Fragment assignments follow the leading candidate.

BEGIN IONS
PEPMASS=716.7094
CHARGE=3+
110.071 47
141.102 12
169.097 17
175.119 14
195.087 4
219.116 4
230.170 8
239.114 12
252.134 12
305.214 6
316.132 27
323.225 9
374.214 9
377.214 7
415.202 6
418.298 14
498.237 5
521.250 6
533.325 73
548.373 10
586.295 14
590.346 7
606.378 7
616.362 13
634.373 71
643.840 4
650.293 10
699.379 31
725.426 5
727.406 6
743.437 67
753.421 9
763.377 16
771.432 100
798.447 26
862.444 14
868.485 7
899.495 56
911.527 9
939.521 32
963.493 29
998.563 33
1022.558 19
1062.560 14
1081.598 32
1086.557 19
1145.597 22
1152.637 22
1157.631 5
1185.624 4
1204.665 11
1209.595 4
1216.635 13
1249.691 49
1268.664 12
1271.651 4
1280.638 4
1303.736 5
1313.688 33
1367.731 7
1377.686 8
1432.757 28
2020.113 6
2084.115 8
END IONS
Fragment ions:
- y1 +R, 175.119
- y4 +GAA, 374.214
- y5 +M[Oxidation], 521.250
- y6 +E, 650.293
- y7 +L, 763.377
- y8 +V, 862.444
- y9 +T, 963.493
- y10 +V, 1062.560
- y11 +M[Oxidation], 1209.595
- y12 +A, 1280.638
- y13 +P, 1377.686
- b1 +[TMTpro]-L, 418.298
- b2 +D, 533.325
- b3 +T, 634.373
- b4 +H, 771.432
- b5 +P, 868.485
- b6 +A, 939.521
- b7 +M[Oxidation], 1086.557
- b8 +V, 1185.624
- b9(2+) +T, 643.840
- y6-CH4SO, 586.295
- y7-CH4SO, 699.379
- y8-CH4SO, 798.447
- y9-CH4SO, 899.495
- y10-CH4SO, 998.563
- y11-CH4SO, 1145.597
- y12-CH4SO, 1216.635
- y13-CH4SO, 1313.688
- b3-H2O, 616.362
- b4-H2O, 753.421
- b4-H2O(2+), 377.214
- b7-CH4SO, 1022.558
- b9-H2O, 1268.664
- b10-H2O, 1367.731
- a3, 606.378
- a4, 743.437
- a6, 911.527
- a8, 1157.631
- int. PA-CO, 141.102
- int. PA, 169.097
- int. TH, 239.114
- int. PAM[Oxidation], 316.132
- int. PAM[Oxidation]V, 415.202
- imm. H, 110.071
- whole tag, 305.214
Ranking:
#1 [TMTpro]-LDTHPAM[Oxidation]VTVLEM[Oxidation]GAAR (99%)
Mods: a TMTpro tag on the N-terminus, oxidation on M7 and oxidation on M13; Molecular formula: C85[13C]7H155N23[15N]2O29S2; Error: +1.1 ppm; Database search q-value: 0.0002; Protein match: Heat shock protein 75 kDa, mitochondrial (Trap1, Q9CQN1); Residues whose order the peaks leave open: G14-A16

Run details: Sample source (organism): Mus musculus. Proteolysis was carried out with trypsin. Acquisition instrument: Orbitrap Fusion Lumos.